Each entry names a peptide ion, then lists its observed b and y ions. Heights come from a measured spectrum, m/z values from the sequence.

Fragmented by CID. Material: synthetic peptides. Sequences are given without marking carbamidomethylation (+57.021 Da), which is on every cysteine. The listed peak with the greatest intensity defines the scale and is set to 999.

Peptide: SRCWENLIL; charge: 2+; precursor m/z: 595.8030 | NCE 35
244.1404 | 6 = b_2,
245.1860 | 35 = y_2,
358.2700 | 4 = y_3,
360.1501 | 1 = b_5^2+,
404.1711 | 5 = b_3,
417.1716 | 3 = b_6^2+,
472.3130 | 14 = y_4,
473.7136 | 141 = b_7^2+,
530.2557 | 999 = b_8^2+,
552.2869 | 19 = y_8^2+,
590.2504 | 6 = b_4,
601.3555 | 1 = y_5,
719.2930 | 21 = b_5,
787.4349 | 2 = y_6,
833.3359 | 11 = b_6,
946.4200 | 115 = b_7,
947.4655 | 56 = y_7,
1059.5040 | 16 = b_8

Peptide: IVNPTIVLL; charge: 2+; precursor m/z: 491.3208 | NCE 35
213.1598 | 248 = b_2,
245.1860 | 169 = y_2,
327.2027 | 42 = b_3,
344.2544 | 519 = y_3,
424.2554 | 70 = b_4,
457.3384 | 51 = y_4,
525.3031 | 68 = b_5,
558.3861 | 35 = y_5,
638.3872 | 999 = b_6,
655.4389 | 72 = y_6,
737.4556 | 325 = b_7,
769.4818 | 39 = y_7,
850.5397 | 471 = b_8,
868.5502 | 37 = y_8

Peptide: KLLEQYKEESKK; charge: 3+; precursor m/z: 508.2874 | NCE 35
147.1128 | 11 = y_1,
178.1388 | 1 = b_3^2+,
242.1863 | 11 = b_2,
246.1448 | 1 = y_4^2+,
275.2078 | 5 = y_2,
306.6894 | 1 = b_5^2+,
310.6661 | 3 = y_5^2+,
355.2704 | 9 = b_3,
362.2398 | 38 = y_3,
374.7136 | 12 = y_6^2+,
388.2211 | 1 = b_6^2+,
452.2686 | 3 = b_7^2+,
456.2453 | 23 = y_7^2+,
484.3130 | 24 = b_4,
491.2824 | 47 = y_4,
516.7899 | 11 = b_8^2+,
520.2745 | 22 = y_8^2+,
581.3112 | 24 = b_9^2+,
584.7958 | 30 = y_9^2+,
612.3715 | 13 = b_5,
620.3250 | 72 = y_5,
641.3379 | 485 = y_10^2+,
697.8799 | 999 = y_11^2+,
748.4199 | 21 = y_6,
775.4349 | 33 = b_6,
903.5298 | 11 = b_7,
911.4833 | 11 = y_7,
1032.5724 | 3 = b_8,
1039.5419 | 5 = y_8,
1161.6150 | 7 = b_9,
1168.5845 | 4 = y_9,
1248.6471 | 23 = b_10,
1281.6685 | 1 = y_10

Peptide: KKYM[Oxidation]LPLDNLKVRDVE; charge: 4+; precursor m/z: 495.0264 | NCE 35
148.0604 | 24 = y_1,
227.4648 | 7 = b_5^3+,
247.1288 | 30 = y_2,
249.1449 | 7 = y_6^3+,
257.1972 | 7 = b_2,
259.8158 | 2 = b_6^3+,
284.1516 | 5 = b_4^2+,
297.5105 | 1 = b_7^3+,
309.1663 | 113 = y_5^2+,
335.8528 | 4 = b_8^3+,
340.6936 | 48 = b_5^2+,
362.1558 | 5 = y_3,
363.1963 | 11 = y_9^3+,
373.2138 | 32 = y_6^2+,
389.2200 | 17 = b_6^2+,
411.5618 | 10 = b_10^3+,
420.2605 | 12 = b_3,
429.7558 | 71 = y_7^2+,
433.2419 | 496 = y_11^3+,
454.2601 | 45 = b_11^3+,
470.9366 | 38 = y_12^3+,
486.7773 | 415 = y_8^2+,
503.2755 | 46 = b_8^2+,
518.2569 | 34 = y_4,
519.9484 | 13 = y_13^3+,
539.3166 | 14 = b_13^3+,
544.2908 | 98 = y_9^2+,
560.2970 | 35 = b_9^2+,
567.2960 | 24 = b_4,
574.3028 | 67 = y_14^3+,
577.6589 | 49 = b_14^3+,
600.8328 | 136 = y_10^2+,
610.6817 | 102 = b_15^3+,
617.0011 | 410 = y_15^3+,
617.3253 | 410 = y_5,
649.3591 | 999 = y_11^2+,
680.3800 | 20 = b_5,
705.9012 | 84 = y_12^2+,
730.4207 | 5 = b_12^2+,
745.4203 | 55 = y_6,
777.4327 | 6 = b_6,
779.4189 | 9 = y_13^2+,
808.4713 | 3 = b_13^2+,
858.5043 | 7 = y_7,
860.9506 | 7 = y_14^2+,
890.5168 | 4 = b_7,
924.9980 | 1 = y_15^2+,
972.5472 | 8 = y_8,
1005.5438 | 2 = b_8,
1087.5742 | 5 = y_9,
1119.5867 | 1 = b_9,
1200.6583 | 1 = y_10,
1232.6708 | 1 = b_10

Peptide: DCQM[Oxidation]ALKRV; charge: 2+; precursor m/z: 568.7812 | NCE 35
258.1868 | 18 = y_4^2+,
274.1874 | 148 = y_2,
276.0649 | 83 = b_2,
367.2231 | 15 = y_6^2+,
402.2823 | 146 = y_3,
404.1234 | 59 = b_3,
431.2524 | 44 = y_7^2+,
432.1911 | 32 = b_7^2+,
510.2417 | 482 = b_8^2+,
511.2677 | 999 = y_8^2+,
515.3664 | 160 = y_4,
551.1589 | 241 = b_4,
586.4035 | 167 = y_5,
622.1960 | 66 = b_5,
733.4389 | 119 = y_6,
735.2800 | 81 = b_6,
861.4975 | 93 = y_7,
863.3750 | 13 = b_7,
1019.4761 | 6 = b_8,
1021.5281 | 3 = y_8

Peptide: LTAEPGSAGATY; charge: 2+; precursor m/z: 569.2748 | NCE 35
182.0812 | 77 = y_1,
215.1390 | 32 = b_2,
283.1288 | 79 = y_2,
286.1761 | 13 = b_3,
354.1660 | 14 = y_3,
411.1874 | 41 = y_4,
415.2187 | 602 = b_4,
482.2245 | 85 = y_5,
512.2715 | 45 = b_5,
569.2566 | 2 = y_6,
569.2930 | 2 = b_6,
626.2780 | 15 = y_7,
656.3250 | 86 = b_7,
723.3308 | 999 = y_8,
727.3621 | 71 = b_8,
784.3835 | 14 = b_9,
852.3734 | 27 = y_9,
855.4207 | 94 = b_10,
923.4105 | 16 = y_10,
956.4683 | 152 = b_11,
1024.4581 | 4 = y_11

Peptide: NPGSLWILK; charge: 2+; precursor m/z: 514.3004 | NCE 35
147.1128 | 19 = y_1,
212.1030 | 75 = b_2,
260.1969 | 105 = y_2,
269.1244 | 21 = b_3,
280.1837 | 2 = y_4^2+,
336.7258 | 1 = y_5^2+,
356.1565 | 28 = b_4,
373.2809 | 106 = y_3,
380.2418 | 3 = y_6^2+,
408.7525 | 13 = y_7^2+,
457.2789 | 999 = y_8^2+,
469.2405 | 57 = b_5,
559.3602 | 302 = y_4,
655.3198 | 20 = b_6,
672.4443 | 146 = y_5,
759.4763 | 147 = y_6,
768.4039 | 34 = b_7,
816.4978 | 296 = y_7,
881.4880 | 52 = b_8,
913.5505 | 14 = y_8

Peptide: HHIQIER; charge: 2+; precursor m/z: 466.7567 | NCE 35
175.1190 | 133 = y_1,
273.1557 | 7 = y_4^2+,
275.1251 | 281 = b_2,
304.1616 | 31 = y_2,
315.1795 | 12 = b_5^2+,
388.2092 | 115 = b_3,
398.2272 | 999 = y_6^2+,
417.2456 | 54 = y_3,
516.2678 | 22 = b_4,
545.3042 | 186 = y_4,
629.3518 | 21 = b_5,
658.3882 | 600 = y_5,
758.3944 | 147 = b_6,
795.4471 | 122 = y_6

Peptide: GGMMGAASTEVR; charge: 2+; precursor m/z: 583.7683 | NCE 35
175.1190 | 42 = y_1,
246.0907 | 171 = b_3,
274.1874 | 148 = y_2,
367.1956 | 4 = y_7^2+,
377.1312 | 146 = b_4,
403.2299 | 154 = y_3,
434.1526 | 105 = b_5,
461.2266 | 230 = y_9^2+,
504.2776 | 310 = y_4,
505.1898 | 474 = b_6,
526.7468 | 121 = y_10^2+,
555.2575 | 126 = y_11^2+,
576.2269 | 42 = b_7,
591.3097 | 663 = y_5,
662.3468 | 832 = y_6,
663.2589 | 364 = b_8,
733.3839 | 331 = y_7,
764.3066 | 58 = b_9,
790.4053 | 999 = y_8,
893.3492 | 80 = b_10,
921.4459 | 173 = y_9,
992.4176 | 108 = b_11,
1052.4863 | 1 = y_10

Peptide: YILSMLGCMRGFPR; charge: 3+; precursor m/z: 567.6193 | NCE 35
175.1190 | 4 = y_1,
210.1237 | 1 = y_3^2+,
238.6344 | 1 = y_4^2+,
272.1717 | 3 = y_2,
277.1547 | 106 = b_2,
316.6850 | 4 = y_5^2+,
382.2052 | 7 = y_6^2+,
390.2387 | 26 = b_3,
419.2401 | 4 = y_3,
462.2206 | 32 = y_7^2+,
476.2616 | 9 = y_4,
477.2708 | 29 = b_4,
490.7313 | 98 = y_8^2+,
547.2733 | 84 = y_9^2+,
608.3112 | 17 = b_5,
612.7936 | 51 = y_10^2+,
613.2982 | 56 = b_10^2+,
632.3627 | 5 = y_5,
656.3096 | 257 = y_11^2+,
712.8516 | 999 = y_12^2+,
715.3431 | 10 = b_12^2+,
721.3953 | 40 = b_6,
763.4032 | 5 = y_6,
763.8694 | 5 = b_13^2+,
769.3936 | 21 = y_13^2+,
778.4167 | 10 = b_7,
923.4338 | 11 = y_7,
938.4474 | 2 = b_8,
980.4553 | 1 = y_8,
1069.4879 | 1 = b_9,
1282.6105 | 1 = b_11,
1311.6119 | 1 = y_11,
1429.6790 | 1 = b_12

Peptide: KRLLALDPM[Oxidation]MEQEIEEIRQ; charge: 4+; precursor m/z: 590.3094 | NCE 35
171.1287 | 1 = b_4^3+,
208.6344 | 3 = y_3^2+,
232.5024 | 1 = b_6^3+,
256.1894 | 1 = b_4^2+,
273.1557 | 7 = y_4^2+,
285.2033 | 8 = b_2,
291.7079 | 1 = b_5^2+,
303.1775 | 138 = y_2,
303.1956 | 138 = b_8^3+,
337.6770 | 21 = y_5^2+,
348.2500 | 16 = b_6^2+,
352.2074 | 3 = b_9^3+,
394.2191 | 70 = y_6^2+,
398.2874 | 11 = b_3,
405.7634 | 71 = b_7^2+,
416.2616 | 135 = y_3,
438.9018 | 56 = b_11^3+,
454.2898 | 14 = b_8^2+,
511.3715 | 15 = b_4,
522.7697 | 13 = y_8^2+,
545.3042 | 243 = y_4,
562.2969 | 191 = b_14^3+,
593.3278 | 33 = b_10^2+,
605.3111 | 150 = b_15^3+,
648.3253 | 3 = b_16^3+,
652.8112 | 6 = y_10^2+,
657.8491 | 80 = b_11^2+,
674.3468 | 499 = y_5,
695.4927 | 13 = b_6,
721.8784 | 144 = b_12^2+,
744.0450 | 18 = y_18^3+,
774.8553 | 9 = y_12^2+,
786.3997 | 999 = b_13^2+,
787.4308 | 460 = y_6,
810.5196 | 46 = b_7,
832.3687 | 37 = y_13^2+,
842.9417 | 262 = b_14^2+,
907.4630 | 84 = b_15^2+,
907.5724 | 84 = b_8,
916.4734 | 60 = y_7,
924.4293 | 2 = y_15^2+,
971.9843 | 156 = b_16^2+,
1028.5262 | 2 = b_17^2+,
1037.5134 | 1 = y_17^2+,
1044.5320 | 1 = y_8,
1054.6078 | 1 = b_9,
1106.5769 | 1 = b_18^2+,
1173.5746 | 1 = y_9,
1304.6151 | 1 = y_10

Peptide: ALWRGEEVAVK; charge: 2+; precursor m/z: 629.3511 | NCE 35
185.1284 | 3 = b_2,
246.1812 | 133 = y_2,
273.1683 | 5 = y_5^2+,
317.2183 | 114 = y_3,
357.1901 | 3 = b_6^2+,
366.2003 | 1 = y_7^2+,
371.2078 | 13 = b_3,
416.2867 | 309 = y_4,
421.7114 | 30 = b_7^2+,
444.2509 | 9 = y_8^2+,
471.2456 | 142 = b_8^2+,
506.7642 | 161 = b_9^2+,
527.3089 | 94 = b_4,
537.2905 | 70 = y_9^2+,
545.3293 | 108 = y_5,
556.2984 | 38 = b_10^2+,
584.3303 | 14 = b_5,
593.8326 | 26 = y_10^2+,
674.3719 | 14 = y_6,
713.3729 | 194 = b_6,
731.3934 | 129 = y_7,
842.4155 | 574 = b_7,
887.4945 | 21 = y_8,
941.4839 | 390 = b_8,
1012.5211 | 999 = b_9,
1073.5739 | 36 = y_9,
1111.5895 | 941 = b_10

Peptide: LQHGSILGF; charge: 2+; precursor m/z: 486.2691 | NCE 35
166.0863 | 261 = y_1,
223.1077 | 560 = y_2,
242.1499 | 5 = b_2,
262.1348 | 1 = b_5^2+,
318.6768 | 21 = b_6^2+,
336.1918 | 200 = y_3,
375.2189 | 38 = b_7^2+,
379.2088 | 33 = b_3,
403.7296 | 96 = b_8^2+,
436.2303 | 16 = b_4,
449.2758 | 41 = y_4,
523.2623 | 55 = b_5,
536.3079 | 7 = y_5,
593.3293 | 18 = y_6,
636.3464 | 353 = b_6,
730.3882 | 15 = y_7,
749.4304 | 999 = b_7,
806.4519 | 307 = b_8,
858.4468 | 7 = y_8

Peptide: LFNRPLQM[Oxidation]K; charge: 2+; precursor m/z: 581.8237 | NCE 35
261.1598 | 128 = b_2,
266.1555 | 3 = b_4^2+,
268.1490 | 2 = y_4^2+,
294.1482 | 225 = y_2,
316.6754 | 1 = y_5^2+,
371.2239 | 10 = b_6^2+,
375.2027 | 29 = b_3,
394.7260 | 24 = y_6^2+,
422.2068 | 65 = y_3,
435.2532 | 139 = b_7^2+,
451.7475 | 296 = y_7^2+,
508.7709 | 226 = b_8^2+,
525.2817 | 379 = y_8^2+,
531.3038 | 703 = b_4,
535.2908 | 55 = y_4,
628.3566 | 41 = b_5,
632.3436 | 432 = y_5,
741.4406 | 472 = b_6,
788.4447 | 101 = y_6,
869.4992 | 999 = b_7,
902.4877 | 506 = y_7,
1016.5346 | 359 = b_8,
1049.5560 | 31 = y_8